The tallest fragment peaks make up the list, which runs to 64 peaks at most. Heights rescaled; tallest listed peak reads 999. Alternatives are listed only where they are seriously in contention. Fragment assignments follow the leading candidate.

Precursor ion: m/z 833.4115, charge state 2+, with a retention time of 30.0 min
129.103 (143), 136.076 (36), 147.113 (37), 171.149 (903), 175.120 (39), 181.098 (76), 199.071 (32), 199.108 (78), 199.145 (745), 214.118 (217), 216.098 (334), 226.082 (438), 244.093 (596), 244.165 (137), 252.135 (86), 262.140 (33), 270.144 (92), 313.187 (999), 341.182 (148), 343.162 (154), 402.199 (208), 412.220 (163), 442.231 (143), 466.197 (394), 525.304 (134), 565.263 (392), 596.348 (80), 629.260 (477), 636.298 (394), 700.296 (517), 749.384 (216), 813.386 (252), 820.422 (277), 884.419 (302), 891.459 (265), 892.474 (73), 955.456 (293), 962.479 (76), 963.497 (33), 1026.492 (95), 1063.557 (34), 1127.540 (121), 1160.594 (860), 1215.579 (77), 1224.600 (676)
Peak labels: 147.113 y1 | 262.140 y2 | 466.197 y4 | 629.260 y5 | 700.296 y6 | 813.386 y7 | 884.419 y8 | 955.456 y9 | 1026.492 y10 | 1127.540 y11 | 1224.600 y12 | 199.145 b2 | 313.187 b3 | 442.231 b4 | 129.103 y1-H2O | 402.199 y4-CH4SO | 565.263 y5-CH4SO | 636.298 y6-CH4SO | 749.384 y7-CH4SO | 820.422 y8-CH4SO | 891.459 y9-CH4SO | 1160.594 y12-CH4SO | 171.149 a2 | 181.098 internal-PT-H2O | 199.108 internal-PT | 214.118 internal-VN | 216.098 internal-NE-CO | 226.082 internal-NE-H2O | 244.093 internal-NE | 252.135 internal-PTA-H2O | 270.144 internal-PTA | 341.182 internal-PTAA | 343.162 internal-VNE | 412.220 internal-PTAAA | 525.304 internal-PTAAAL | 136.076 imm(Y)
Putative peptide: VVNEPTAAALAYGM[Oxidation]DK (confidence 0.99)
PTMs: oxidation on M14
Elemental formula: C72H116N18O25S
Calculated mass: 1664.8080 Da
Explained intensity: 95%
Bonds covered: 13 of 15
Observed mass: 1664.808 Da
Residues the ladder does not order: G13-M14

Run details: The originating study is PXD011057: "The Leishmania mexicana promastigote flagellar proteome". Sample organism: Leishmania mexicana MHOM/GT/2001/U1103. Digestion protease: trypsin. Instrument of acquisition: Q Exactive.